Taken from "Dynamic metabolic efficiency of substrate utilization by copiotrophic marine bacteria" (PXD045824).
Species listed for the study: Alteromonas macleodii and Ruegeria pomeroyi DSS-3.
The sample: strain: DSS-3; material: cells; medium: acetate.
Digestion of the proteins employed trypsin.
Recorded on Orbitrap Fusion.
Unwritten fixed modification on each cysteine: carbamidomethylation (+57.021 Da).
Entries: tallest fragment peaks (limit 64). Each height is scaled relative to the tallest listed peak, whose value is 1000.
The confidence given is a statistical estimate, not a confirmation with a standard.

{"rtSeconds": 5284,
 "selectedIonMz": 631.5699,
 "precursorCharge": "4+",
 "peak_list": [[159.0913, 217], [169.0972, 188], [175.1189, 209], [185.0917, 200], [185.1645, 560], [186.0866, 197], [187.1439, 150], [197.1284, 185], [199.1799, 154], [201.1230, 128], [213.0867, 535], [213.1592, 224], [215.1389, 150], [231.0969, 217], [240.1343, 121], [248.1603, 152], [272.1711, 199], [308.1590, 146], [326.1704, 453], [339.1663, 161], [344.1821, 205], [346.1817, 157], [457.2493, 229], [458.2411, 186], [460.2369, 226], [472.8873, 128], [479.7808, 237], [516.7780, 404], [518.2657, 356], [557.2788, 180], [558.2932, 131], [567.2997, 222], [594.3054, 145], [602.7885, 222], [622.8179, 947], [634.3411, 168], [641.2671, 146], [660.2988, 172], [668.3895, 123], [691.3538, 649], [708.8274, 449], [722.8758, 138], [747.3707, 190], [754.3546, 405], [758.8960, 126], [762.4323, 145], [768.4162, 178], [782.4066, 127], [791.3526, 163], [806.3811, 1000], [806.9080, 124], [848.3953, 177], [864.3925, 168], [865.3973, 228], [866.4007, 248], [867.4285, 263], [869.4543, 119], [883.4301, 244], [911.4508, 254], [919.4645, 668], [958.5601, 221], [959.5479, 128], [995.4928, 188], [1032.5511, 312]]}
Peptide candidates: not identified
Measured neutral mass: 2522.250 Da